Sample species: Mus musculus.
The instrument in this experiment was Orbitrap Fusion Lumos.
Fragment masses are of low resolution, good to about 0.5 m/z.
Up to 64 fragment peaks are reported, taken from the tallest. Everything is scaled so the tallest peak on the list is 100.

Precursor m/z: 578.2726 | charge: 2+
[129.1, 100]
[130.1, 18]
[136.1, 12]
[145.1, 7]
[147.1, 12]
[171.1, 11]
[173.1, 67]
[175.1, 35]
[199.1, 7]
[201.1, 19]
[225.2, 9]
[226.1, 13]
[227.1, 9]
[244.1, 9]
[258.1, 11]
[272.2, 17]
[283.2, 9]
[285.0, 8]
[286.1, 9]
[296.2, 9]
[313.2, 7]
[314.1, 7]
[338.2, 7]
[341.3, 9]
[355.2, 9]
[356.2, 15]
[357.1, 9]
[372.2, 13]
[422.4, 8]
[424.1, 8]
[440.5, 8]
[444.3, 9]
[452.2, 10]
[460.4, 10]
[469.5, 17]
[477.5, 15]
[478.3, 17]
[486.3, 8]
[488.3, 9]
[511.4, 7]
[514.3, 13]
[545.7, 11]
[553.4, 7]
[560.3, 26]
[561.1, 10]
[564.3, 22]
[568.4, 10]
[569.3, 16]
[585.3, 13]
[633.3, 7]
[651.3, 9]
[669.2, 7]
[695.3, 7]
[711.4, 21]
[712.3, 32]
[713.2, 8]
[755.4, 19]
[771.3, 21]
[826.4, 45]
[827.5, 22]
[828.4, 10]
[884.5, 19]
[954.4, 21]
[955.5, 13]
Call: TVKDQDIT(+79.97)R
Match probability: 90%
Chemical formula: C44H79N14O20P
Theoretical neutral mass: 1154.5333 Da
Error: -2.3 ppm
Cleavages seen: 4 of 8
Precursor neutral mass: 1154.531 Da
Residues the ladder does not order: T1-V2, K3-D4, Q5-I7
Peak assignments: [(173.1, "a2"), (175.1, "y1"), (712.3, "y5"), (201.1, "b2"), (478.3, "y7++"), (569.3, "p-H2O++"), (356.2, "y2"), (955.5, "y7"), (258.1, "y2-H3PO4"), (452.2, "y3-NH3"), (444.3, "b4"), (486.3, "y4-H3PO4"), (713.2, "y5 iso1"), (695.3, "y5-NH3"), (669.2, "b6-H2O"), (338.2, "y2-H2O")]